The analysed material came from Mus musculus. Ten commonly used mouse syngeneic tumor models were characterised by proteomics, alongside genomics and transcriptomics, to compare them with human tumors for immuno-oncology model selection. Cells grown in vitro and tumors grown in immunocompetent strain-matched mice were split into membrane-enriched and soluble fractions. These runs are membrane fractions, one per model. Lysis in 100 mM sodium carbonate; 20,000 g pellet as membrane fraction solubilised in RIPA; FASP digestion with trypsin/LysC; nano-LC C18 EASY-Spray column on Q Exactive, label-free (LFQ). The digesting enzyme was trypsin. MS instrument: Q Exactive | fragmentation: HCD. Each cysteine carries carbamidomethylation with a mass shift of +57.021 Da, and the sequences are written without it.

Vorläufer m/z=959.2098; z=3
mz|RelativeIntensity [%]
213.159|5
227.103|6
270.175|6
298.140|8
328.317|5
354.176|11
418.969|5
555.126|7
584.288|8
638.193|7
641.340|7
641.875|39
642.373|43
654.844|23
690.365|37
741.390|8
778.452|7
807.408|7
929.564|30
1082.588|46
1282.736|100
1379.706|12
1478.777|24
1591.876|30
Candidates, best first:
#1 STFDAASFIGGIVLVLGVQAVIFFLYK 60%
#2 something unlisted 40%
Observed mass: 2874.608 Da
Peak annotations: 1591.88 = b16 | 929.56 = y7 | 1478.78 = b15 | 1379.71 = b14